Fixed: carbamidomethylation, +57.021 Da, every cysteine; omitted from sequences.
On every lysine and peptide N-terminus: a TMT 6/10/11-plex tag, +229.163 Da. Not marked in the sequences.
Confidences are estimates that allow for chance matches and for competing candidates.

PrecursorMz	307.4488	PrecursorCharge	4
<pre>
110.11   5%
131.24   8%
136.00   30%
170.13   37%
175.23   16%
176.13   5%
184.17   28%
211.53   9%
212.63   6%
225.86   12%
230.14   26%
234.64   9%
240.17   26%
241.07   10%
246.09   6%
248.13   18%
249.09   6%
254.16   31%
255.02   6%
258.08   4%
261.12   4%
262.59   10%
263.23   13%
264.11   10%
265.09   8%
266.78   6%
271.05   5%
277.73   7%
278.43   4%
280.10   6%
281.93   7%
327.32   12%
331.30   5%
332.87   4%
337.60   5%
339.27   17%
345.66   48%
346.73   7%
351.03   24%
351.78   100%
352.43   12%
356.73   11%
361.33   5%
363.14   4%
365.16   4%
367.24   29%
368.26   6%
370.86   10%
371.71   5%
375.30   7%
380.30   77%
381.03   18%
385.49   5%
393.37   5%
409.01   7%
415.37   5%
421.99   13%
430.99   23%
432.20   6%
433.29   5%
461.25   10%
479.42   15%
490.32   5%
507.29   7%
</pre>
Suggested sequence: HTGLGKR - strong, 95%
Monoisotopic mass: 1225.7661 Da
Intensity explained: 40%
Bonds covered: 4 of 6
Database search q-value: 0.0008
Source protein: Large ribosomal subunit protein eL19 domain-containing protein (PCAL00307_LOCUS18394, A0A6S8XEU5)
Organism: Pelagomonas calceolata
Observed mass: 1225.766 Da
Order not fixed by the main ion series: L4-K6
Matched peaks: [(351.78, "y_4^2+ or b_6^3+"), (380.30, "y_5^2+"), (254.16, "y_5^3+"), (367.24, "b_1"), (184.17, "b_1^2+"), (430.99, "y_6^2+"), (339.27, "a_1 or b_5-H2O^2+"), (175.23, "y_1"), (263.23, "b_3^2+"), (234.64, "b_2^2+"), (368.26, "b_1 13C"), (110.11, "immonium H")]

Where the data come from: The sample material stems from Pelagomonas calceolata. Sample details: strain: CCMP1756; material: cells; medium: Aquil synthetic seawater; mixed conditions: iron replete, deplete and resupply at high and low light, day and night, plus pooled reference; fraction: 9. enzyme=trypsin. Fragmentation was carried out by CID, with LTQ Orbitrap Velos as the instrument. Expect fragment mass errors of up to 0.5 m/z.